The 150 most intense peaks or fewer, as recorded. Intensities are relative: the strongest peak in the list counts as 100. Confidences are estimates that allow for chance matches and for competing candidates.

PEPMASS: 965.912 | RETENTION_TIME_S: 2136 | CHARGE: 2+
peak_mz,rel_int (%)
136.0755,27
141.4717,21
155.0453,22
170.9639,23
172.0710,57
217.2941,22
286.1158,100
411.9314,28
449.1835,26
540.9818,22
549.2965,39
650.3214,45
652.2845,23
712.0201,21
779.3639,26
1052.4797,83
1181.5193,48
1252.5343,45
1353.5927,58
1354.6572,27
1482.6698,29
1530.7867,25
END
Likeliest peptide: NGNYETAEGSEETSSEVK (firm)
Intensity explained: 69%; Backbone bonds with an ion: 9 of 17; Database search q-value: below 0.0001; Precursor neutral mass: 1929.809 Da; Order not shown by the fragments: N1-G2, G9-E11, E12-T13, S14-K18
Labelled peaks: 136.0755 imm(Y), 155.0453 b2-NH3+, 172.0710 b2+, 286.1158 b3+, 449.1835 b4+, 549.2965 y5+, 779.3639 y7+, 1052.4797 y10+, 1181.5193 y11+, 1252.5343 y12+, 1353.5927 y13+, 1482.6698 y14+

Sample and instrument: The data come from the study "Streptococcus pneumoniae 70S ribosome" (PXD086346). Sampled organism(s): Streptococcus pneumoniae TIGR4. Conditions of this sample: strain: TIGR4; material: purified 70S ribosome; extract: in-gel trypsin digest, three gel slices. Peptides were generated by digestion with trypsin. Recorded on Q Exactive HF.